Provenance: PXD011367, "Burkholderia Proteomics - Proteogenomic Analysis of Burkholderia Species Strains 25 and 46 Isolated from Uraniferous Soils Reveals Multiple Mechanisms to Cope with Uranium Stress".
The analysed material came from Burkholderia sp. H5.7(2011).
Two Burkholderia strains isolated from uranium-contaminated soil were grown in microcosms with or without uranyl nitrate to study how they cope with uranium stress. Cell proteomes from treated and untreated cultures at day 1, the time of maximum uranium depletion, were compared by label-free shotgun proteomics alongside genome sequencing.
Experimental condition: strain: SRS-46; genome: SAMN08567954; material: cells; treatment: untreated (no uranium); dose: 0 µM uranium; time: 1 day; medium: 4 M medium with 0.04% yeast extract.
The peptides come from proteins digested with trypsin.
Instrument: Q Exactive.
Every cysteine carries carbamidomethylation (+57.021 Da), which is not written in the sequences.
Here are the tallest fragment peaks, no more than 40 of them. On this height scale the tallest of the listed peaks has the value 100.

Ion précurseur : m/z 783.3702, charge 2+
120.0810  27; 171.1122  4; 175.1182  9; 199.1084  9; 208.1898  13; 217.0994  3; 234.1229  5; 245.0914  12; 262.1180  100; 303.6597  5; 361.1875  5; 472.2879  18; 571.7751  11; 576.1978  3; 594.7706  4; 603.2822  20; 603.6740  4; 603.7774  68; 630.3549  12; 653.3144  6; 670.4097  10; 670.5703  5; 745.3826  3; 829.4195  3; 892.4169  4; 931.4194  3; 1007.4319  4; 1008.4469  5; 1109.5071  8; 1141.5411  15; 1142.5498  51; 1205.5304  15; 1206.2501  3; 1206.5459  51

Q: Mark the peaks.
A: 175.12 (y1); 472.29 (y4); 745.38 (y7); 892.42 (y8); 1007.43 (y9); 1205.53 (y11); 603.28 (y11++); 262.12 (b2); 361.19 (b3); 1141.54 (y11-CH4SO); 594.77 (y11-NH3++); 245.09 (b2-NH3); 234.12 (a2); 171.11 (int. PT-CO); 199.11 (int. PT); 120.08 (immonium F)

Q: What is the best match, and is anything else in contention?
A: FNVPTDM[+15.9949]GSEPTVR
Estimated confidence: 99%
Other candidates: none